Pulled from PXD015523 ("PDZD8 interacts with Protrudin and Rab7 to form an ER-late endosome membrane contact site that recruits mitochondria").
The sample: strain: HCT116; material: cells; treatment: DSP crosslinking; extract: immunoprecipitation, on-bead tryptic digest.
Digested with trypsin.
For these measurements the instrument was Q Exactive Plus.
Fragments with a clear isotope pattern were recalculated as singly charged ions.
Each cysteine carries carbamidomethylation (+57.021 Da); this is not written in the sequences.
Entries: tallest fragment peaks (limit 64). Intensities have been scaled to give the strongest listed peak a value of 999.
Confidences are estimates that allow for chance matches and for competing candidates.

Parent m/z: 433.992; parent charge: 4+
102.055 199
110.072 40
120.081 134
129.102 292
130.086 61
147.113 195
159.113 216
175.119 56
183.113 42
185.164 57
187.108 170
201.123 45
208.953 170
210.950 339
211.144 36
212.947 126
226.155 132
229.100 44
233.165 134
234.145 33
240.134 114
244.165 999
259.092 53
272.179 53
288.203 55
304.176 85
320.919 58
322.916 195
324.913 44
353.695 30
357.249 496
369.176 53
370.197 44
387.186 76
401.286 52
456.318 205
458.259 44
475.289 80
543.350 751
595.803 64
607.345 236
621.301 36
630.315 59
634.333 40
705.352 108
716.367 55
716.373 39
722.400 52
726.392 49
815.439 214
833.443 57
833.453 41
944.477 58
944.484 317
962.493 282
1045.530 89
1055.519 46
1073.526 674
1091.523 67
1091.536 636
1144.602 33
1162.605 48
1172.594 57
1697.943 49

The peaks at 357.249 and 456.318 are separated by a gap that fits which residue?
Gap 99.069: valine (V), residue mass 99.068.

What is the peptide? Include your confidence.
EKEPHLVEEVSVLPK
Assignment confidence: high, 99%

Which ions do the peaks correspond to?
147.113: y1
244.165: y2
357.249: y3
456.318: y4
543.350: y5
272.179: y5 2+
387.186: b3
621.301: b5
833.453: b7
962.493: b8
1091.536: b9
595.803: b10 2+
129.102: y1-H2O
130.086: y1-NH3
226.155: y2-H2O
240.134: b2-H2O
369.176: b3-H2O
716.373: b6-H2O
815.439: b7-H2O
944.484: b8-H2O
1073.526: b9-H2O
1172.594: b10-H2O
630.315: b11-H2O 2+
102.055: a1
159.113: internal VS-CO
187.108: internal VS
211.144: internal LP
259.092: internal EE
705.352: internal PHLVEE
110.072: imm(H)